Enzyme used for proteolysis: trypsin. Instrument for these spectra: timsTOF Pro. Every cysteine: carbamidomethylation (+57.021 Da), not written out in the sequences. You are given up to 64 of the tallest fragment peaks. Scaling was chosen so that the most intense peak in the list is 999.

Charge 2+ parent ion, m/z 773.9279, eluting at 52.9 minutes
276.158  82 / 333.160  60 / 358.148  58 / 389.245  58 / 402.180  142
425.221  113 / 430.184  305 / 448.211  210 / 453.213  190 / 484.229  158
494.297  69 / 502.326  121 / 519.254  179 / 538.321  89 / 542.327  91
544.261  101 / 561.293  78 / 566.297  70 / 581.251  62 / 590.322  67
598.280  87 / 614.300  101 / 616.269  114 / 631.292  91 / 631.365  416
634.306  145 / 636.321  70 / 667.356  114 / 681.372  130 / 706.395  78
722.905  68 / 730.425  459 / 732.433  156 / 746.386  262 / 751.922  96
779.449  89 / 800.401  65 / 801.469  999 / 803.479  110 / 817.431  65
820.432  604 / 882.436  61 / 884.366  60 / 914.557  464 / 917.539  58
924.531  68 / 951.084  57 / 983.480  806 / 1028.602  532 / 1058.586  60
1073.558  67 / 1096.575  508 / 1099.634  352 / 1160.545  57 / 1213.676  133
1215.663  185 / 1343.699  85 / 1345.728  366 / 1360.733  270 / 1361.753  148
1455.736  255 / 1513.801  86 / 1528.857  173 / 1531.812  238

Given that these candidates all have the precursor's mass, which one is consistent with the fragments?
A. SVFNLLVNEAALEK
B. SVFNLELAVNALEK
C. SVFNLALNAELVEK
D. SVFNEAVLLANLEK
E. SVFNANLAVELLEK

The answer is E.

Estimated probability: 0.99
Ions assigned:
- y7, 801.469
- y9, 1028.602
- y8, 914.557
- y6, 730.425
- y5, 631.365
- y10, 1099.634
- y12, 1360.733
- b7, 746.386
- b4, 448.211
- b5, 519.254
- y11, 1213.676
- y4, 502.326
- b6-NH3, 616.269
- y12-NH3, 1343.699
- y2, 276.158
- b8-NH3, 800.401
- b8, 817.431
- y3, 389.245